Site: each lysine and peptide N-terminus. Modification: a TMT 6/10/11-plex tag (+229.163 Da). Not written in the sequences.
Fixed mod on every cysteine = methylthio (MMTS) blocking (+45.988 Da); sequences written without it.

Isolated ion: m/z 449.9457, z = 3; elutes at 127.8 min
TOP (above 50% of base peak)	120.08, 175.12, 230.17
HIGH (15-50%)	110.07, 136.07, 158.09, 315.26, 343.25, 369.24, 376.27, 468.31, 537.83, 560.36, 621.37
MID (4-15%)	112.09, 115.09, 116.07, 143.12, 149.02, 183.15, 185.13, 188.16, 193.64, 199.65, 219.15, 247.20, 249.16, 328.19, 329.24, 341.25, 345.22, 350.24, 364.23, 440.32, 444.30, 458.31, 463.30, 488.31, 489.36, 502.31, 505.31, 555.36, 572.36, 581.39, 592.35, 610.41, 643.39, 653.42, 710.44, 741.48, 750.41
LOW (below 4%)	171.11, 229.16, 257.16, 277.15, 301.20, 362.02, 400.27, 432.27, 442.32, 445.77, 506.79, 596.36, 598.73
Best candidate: RVLEYLAVR
Match probability: 0.99
Mods: only the fixed ones | Chemical formula: C59[13C]4H107N16[15N]O15 | Calculated monoisotopic mass: 1346.8237 Da | Precursor neutral mass: 1346.815 Da
Labelled peaks: 175.12 y1, 345.22 y3, 458.31 y4, 621.37 y5, 750.41 y6, 193.64 b1^2, 364.23 b4^2, 445.77 b5^2, 502.31 b6^2, 537.83 b7^2, 158.09 y1-NH3, 257.16 y2-NH3, 328.19 y3-NH3, 468.31 b2-NH3, 581.39 b3-NH3, 710.44 b4-NH3, 112.09 Imm-R-NH3, 136.07 Imm-Y, 230.17 whole tag

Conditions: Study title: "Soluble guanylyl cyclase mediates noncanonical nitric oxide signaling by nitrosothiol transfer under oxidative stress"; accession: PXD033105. The study covers Mus musculus and Rattus norvegicus. Proteins were digested with trypsin. MS used: Q Exactive HF.